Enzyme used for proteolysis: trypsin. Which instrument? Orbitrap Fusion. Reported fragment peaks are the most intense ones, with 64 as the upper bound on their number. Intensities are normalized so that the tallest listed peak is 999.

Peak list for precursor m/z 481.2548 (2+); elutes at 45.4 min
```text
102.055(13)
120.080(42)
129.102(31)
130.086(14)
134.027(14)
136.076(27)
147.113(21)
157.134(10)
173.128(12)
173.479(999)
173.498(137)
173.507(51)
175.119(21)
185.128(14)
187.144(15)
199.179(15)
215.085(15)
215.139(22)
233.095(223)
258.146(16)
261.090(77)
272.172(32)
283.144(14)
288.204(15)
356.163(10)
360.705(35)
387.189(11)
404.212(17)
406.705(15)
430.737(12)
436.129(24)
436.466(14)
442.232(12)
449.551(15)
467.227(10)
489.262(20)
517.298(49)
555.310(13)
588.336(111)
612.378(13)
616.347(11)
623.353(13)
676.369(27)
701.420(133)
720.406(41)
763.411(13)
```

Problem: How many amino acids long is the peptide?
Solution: It has 8 residues.

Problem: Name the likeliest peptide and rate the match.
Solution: C(cm)VIALQEK
Assignment confidence: 0.99

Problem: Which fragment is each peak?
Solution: y1+ at 147.113; y3+ at 404.212; y4+ at 517.298; y5+ at 588.336; y6+ at 701.420; b2+ at 261.090; y1-H2O+ at 129.102; y1-NH3+ at 130.086; y2-H2O+ at 258.146; y3-NH3+ at 387.189; b3-H2O+ at 356.163; a1+ at 134.027; a2+ at 233.095; internal-ALQE at 442.232; imm. E at 102.055

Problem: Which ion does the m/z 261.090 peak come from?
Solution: That's b2+ at m/z 261.090, in other words the first 2 residues (CV), charge 1+.